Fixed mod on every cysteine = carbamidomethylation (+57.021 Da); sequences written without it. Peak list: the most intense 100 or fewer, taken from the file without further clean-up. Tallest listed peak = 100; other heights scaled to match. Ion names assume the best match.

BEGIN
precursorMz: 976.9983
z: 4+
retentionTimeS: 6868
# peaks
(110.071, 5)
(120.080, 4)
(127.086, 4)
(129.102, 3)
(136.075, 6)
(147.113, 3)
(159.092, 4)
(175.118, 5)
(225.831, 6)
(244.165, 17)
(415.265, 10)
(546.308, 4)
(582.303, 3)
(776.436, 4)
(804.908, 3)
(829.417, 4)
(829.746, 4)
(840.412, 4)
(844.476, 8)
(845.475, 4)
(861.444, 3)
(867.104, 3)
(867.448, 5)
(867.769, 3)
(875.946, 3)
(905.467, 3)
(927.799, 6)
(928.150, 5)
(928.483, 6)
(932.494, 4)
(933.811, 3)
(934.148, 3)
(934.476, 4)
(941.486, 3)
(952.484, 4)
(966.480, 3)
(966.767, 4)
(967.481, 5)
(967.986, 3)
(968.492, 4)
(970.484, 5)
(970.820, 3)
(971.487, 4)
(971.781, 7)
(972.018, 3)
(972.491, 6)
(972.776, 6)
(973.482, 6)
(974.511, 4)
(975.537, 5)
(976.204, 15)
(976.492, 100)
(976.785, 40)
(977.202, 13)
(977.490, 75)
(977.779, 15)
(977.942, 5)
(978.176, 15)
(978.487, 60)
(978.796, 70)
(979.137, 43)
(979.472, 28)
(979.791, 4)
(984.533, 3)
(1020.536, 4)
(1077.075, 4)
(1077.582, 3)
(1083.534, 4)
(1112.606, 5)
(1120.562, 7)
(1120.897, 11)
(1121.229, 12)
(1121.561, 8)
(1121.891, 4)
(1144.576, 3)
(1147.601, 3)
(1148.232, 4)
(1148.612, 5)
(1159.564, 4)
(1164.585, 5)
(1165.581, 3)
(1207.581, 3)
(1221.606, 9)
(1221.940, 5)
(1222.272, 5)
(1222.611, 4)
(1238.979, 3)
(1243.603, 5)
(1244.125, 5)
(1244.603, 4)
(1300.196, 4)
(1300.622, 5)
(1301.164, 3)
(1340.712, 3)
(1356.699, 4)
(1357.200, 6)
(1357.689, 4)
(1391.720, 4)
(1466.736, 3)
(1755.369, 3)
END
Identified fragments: 147.11 -> y1+ | 244.17 -> y2+ | 415.27 -> y3+ | 546.31 -> y4+ | 844.48 -> y7+ | 1207.58 -> y22++ | 1221.61 -> y33+++ | 1164.59 -> b10+ | 952.48 -> b17++ | 1243.60 -> b23++ | 829.42 -> b23+++ | 867.10 -> b24+++ | 1356.70 -> b25++ | 933.81 -> b26+++ | 1120.56 -> b31+++ | 129.10 -> y1-H2O+ | 1391.72 -> b26-NH3++ | 972.49 -> prec-H2O++++ | 110.07 -> imm(H) | 829.75 -> b23+++ M+1 | 845.48 -> y7+ M+1 | 934.15 -> b26+++ M+1 | 934.48 -> b26+++ M+2 | 1120.90 -> b31+++ M+1 | 1121.23 -> b31+++ M+2 | 1121.56 -> b31+++ M+3 | 1165.58 -> b10+ M+1 | 1221.94 -> y33+++ M+1 | 1222.27 -> y33+++ M+2 | 1222.61 -> y33+++ M+3 | 1357.20 -> b25++ M+1
Sequence: EIIQDVTLHDLDVANARPQGGQDILSMMGQLMK(carb)PK (prob. 40%)

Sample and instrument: This sample is of Homo sapiens origin. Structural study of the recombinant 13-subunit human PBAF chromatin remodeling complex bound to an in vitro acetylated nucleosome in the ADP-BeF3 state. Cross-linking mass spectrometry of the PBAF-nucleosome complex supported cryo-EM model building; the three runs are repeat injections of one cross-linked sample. The sample: strain: Expi293F; material: purified recombinant PBAF complex bound to acetylated nucleosome; treatment: DSS cross-linking with ADP-BeF3. The digesting enzyme was trypsin. Setup: Q Exactive, HCD.